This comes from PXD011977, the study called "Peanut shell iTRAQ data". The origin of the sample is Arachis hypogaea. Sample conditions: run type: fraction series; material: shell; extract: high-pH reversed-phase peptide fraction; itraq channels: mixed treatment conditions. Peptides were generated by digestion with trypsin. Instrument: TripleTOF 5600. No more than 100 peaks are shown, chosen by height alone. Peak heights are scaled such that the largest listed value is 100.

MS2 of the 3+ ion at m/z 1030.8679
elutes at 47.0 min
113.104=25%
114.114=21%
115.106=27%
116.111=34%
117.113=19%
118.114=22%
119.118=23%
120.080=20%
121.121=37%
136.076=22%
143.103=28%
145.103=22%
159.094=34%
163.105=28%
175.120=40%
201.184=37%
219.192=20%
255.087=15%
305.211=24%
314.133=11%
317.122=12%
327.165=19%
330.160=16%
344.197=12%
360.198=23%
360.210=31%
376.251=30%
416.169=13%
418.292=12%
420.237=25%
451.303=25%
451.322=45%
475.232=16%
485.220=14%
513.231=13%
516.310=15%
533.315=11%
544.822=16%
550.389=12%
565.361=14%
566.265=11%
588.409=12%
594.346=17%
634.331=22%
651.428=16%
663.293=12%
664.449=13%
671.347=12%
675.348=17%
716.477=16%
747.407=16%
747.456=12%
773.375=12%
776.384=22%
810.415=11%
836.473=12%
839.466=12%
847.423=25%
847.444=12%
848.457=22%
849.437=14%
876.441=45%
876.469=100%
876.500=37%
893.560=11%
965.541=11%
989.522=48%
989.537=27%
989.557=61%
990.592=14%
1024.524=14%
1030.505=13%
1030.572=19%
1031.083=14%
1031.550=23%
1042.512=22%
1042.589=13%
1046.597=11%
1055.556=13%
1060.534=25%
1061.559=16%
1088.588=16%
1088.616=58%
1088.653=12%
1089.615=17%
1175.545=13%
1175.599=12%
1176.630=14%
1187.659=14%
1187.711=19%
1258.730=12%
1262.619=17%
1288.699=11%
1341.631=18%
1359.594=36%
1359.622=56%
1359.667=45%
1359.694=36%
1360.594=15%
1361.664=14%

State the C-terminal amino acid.
Residue: arginine (R).

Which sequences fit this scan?
[iTRAQ8plex]-AGGGSLEIVVAETGWPSDGGVATSLDNAR
Est. probability: 0.99

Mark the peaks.
876.469 b7
989.557 b8
1088.616 b9
1359.667 y14
175.120 y1
121.121 reporter ion
116.111 reporter ion
159.094 imm W
376.251 b1
115.106 reporter ion
1060.534 y11
113.104 reporter ion
847.423 y8
305.211 whole tag
119.118 reporter ion
360.198 y3
776.384 y7
118.114 reporter ion
1042.512 y11-H2O
114.114 reporter ion
1187.711 b10
117.113 reporter ion
1341.631 y14-H2O
675.348 y6
1262.619 y13
1089.615 b9 isotope
475.232 y4
513.231 internal PSDGGV
1175.545 y12
1258.730 b11
773.375 y15++

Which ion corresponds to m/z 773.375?
Identity of m/z 773.375: y15++ - the last 15 residues (WPSDGGVATSLDNAR), charge 2+.

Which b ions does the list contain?
b1, b7, b8, b9, b10 and b11.

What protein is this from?
glucan endo-1,3-beta-D-glucosidase (Ahy_B06g080309, A0A444YHM1), residues 259 to 287; number of other genes with the same peptide: 1.

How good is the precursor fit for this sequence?
A theoretical m/z of 1030.8597 puts the error at +8.0 ppm.